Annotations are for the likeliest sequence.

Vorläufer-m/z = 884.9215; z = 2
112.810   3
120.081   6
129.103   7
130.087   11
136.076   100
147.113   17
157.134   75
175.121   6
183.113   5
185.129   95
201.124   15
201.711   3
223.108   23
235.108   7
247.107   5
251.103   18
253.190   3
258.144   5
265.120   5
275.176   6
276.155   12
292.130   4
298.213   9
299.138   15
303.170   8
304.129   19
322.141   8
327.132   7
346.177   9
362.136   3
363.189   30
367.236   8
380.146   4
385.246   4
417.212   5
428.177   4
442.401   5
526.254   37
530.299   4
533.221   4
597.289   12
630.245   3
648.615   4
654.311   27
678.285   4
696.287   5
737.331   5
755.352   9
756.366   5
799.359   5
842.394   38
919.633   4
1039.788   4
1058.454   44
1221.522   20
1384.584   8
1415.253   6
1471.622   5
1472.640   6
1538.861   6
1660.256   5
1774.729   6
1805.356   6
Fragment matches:
* 147.113 = y1
* 276.155 = y2
* 363.189 = y3
* 526.254 = y4
* 597.289 = y5
* 654.311 = y6
* 755.352 = y7
* 842.394 = y8
* 1058.454 = y10
* 1221.522 = y11
* 1384.584 = y12
* 1471.622 = y13
* 185.129 = b2
* 298.213 = b3
* 385.246 = b4
* 129.103 = y1-H2O
* 130.087 = y1-NH3
* 258.144 = y2-H2O
* 367.236 = b4-H2O
* 530.299 = b5-H2O
* 157.134 = a2
* 183.113 = int. IS-H2O
* 201.124 = int. IS
* 223.108 = int. SY-CO
* 235.108 = int. AY
* 247.107 = int. YT-H2O
* 251.103 = int. SY
* 265.120 = int. YT
* 292.130 = int. GAY
* 299.138 = int. YY-CO
* 304.129 = int. AYS-H2O
* 322.141 = int. AYS
* 327.132 = int. YY
* 362.136 = int. YTD-H2O
* 380.146 = int. YTD
* 136.076 = imm(Y)
Candidate peptides:
1. ALISYYTDSTGAYSEK - 0.99
Molecular formula: C79H117N17O29
Precursor mass error: +4.6 ppm
Matched intensity: 84%
Bonds covered: 13 of 15
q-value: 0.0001
Residues the ladder does not order: A1-L2, T7-D8

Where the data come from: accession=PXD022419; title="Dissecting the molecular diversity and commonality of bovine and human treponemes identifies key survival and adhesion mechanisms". Sample details: organism: Treponema sp. T19; material: cell pellet. Digest: trypsin. Spectra were acquired on Q Exactive.